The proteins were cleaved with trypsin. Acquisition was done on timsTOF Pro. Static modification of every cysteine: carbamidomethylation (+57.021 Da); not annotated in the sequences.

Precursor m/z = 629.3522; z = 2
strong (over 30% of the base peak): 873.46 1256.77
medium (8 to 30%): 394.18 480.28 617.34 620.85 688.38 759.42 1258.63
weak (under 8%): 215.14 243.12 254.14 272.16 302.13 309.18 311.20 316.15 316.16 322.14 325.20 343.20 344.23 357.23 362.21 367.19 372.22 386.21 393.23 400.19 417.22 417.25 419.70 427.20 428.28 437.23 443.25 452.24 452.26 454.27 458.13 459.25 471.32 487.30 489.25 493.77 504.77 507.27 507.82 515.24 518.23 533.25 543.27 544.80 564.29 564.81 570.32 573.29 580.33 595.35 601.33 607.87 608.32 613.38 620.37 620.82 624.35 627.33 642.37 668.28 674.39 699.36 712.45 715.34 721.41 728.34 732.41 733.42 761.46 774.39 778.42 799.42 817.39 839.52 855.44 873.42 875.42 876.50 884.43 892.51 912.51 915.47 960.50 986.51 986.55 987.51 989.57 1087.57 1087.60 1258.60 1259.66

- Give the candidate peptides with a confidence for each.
  GITINAAHIGYK (confidence 99%)

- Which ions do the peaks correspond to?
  [(272.16, "b3"), (367.19, "y3"), (393.23, "int AAHI"), (394.18, "int NAAH"), (437.23, "y8 2+"), (480.28, "y4"), (493.77, "y9 2+"), (570.32, "b6"), (617.34, "y5"), (620.85, "parent-NH3 2+"), (688.38, "y6"), (759.42, "y7"), (778.42, "b8"), (873.46, "y8"), (986.55, "y9"), (1087.60, "y10")]

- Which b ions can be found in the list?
  b3, b6 and b8.

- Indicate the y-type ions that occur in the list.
  y3, y4, y5, y6, y7, y8, y9 and y10.